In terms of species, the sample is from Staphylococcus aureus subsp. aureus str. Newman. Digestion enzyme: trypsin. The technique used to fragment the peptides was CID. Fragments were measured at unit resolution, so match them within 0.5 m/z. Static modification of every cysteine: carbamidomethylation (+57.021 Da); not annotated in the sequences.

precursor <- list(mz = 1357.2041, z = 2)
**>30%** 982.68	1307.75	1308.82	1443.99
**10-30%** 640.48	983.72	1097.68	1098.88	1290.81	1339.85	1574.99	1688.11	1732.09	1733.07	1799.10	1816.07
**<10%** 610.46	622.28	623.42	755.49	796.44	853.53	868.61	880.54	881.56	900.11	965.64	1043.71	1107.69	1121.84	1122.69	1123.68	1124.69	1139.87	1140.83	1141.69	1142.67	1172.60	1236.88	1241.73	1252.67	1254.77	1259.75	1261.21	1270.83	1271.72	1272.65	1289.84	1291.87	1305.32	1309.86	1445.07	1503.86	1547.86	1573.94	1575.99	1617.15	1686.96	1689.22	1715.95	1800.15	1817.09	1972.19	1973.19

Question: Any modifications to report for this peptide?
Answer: Yes. Present: a heavy SILAC label on K13 and a heavy SILAC label on R24.

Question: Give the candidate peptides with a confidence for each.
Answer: GLAEEQNGVQLMK[Label:13C(6)15N(2)]PIDNLDNLLDR[Label:13C(6)15N(4)] 99%

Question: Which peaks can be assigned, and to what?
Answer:
b6-18 610.46
y5-17 623.42
y5 640.48
y6 755.49
y7 868.61
b9-18 880.54
y8-17 965.64
y8 982.68
y8 13C 983.72
y18^2 1043.71
y9 1097.68
y19-18^2 1098.88
y19^2 1107.69
b11-18 1121.84
b11-17 1122.69
y20^2 1172.60
y21^2 1236.88
b12-18 1252.67
b12 1270.83
b12 13C 1271.72
y11-18 1289.84
y11-17 1290.81
y11-17 13C 1291.87
y11 1307.75
y11 13C 1308.82
y12 1443.99
y12 13C 1445.07
b14 1503.86
y13 1574.99
y13 13C 1575.99
y14 1688.11
y14 13C 1689.22
b16 1732.09
b16 13C 1733.07
y15-17 1799.10
y15-17 13C 1800.15
y15 1816.07
y15 13C 1817.09
y17 1972.19
y17 13C 1973.19

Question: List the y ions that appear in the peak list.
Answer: y5, y6, y7, y8, y9, y11, y12, y13, y14, y15, y17, y18, y19, y20 and y21.